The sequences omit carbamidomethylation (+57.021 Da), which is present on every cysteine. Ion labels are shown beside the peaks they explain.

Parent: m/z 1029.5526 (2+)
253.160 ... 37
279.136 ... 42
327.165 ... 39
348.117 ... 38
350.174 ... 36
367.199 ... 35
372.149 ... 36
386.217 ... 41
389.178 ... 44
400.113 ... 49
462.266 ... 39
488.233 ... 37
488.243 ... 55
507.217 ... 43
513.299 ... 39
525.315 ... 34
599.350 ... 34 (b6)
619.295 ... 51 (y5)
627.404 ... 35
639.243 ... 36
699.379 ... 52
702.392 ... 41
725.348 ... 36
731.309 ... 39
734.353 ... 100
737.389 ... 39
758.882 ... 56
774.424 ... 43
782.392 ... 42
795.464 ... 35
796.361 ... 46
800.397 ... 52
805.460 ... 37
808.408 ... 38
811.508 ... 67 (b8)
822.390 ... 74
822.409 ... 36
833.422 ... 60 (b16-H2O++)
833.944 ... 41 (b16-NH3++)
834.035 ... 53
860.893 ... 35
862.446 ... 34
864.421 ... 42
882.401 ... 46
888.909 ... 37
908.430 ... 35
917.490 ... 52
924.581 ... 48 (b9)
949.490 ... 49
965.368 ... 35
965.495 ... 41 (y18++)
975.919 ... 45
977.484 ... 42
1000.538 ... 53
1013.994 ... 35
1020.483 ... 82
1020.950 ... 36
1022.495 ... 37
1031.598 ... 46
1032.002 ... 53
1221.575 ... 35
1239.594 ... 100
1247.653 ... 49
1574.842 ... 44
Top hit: KAGQTLVLLDTEGLEDVEK
Chance of being right: 65%
Also possible: PPPPPLPHRDGFLGPPNPR - 10%
The evidence is split between these peptides.
Measured neutral mass: 2057.091 Da

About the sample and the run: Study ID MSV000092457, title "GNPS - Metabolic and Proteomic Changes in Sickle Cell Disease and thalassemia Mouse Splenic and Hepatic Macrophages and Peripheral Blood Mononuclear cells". Source species: Mus musculus. Sample conditions: material: spleen macrophages; health: beta-thalassemia; genotype: Hbbth3/+ (heterozygous beta1/beta2 globin deletion). Enzymatic digestion was performed using trypsin. Acquired on timsTOF Pro 2.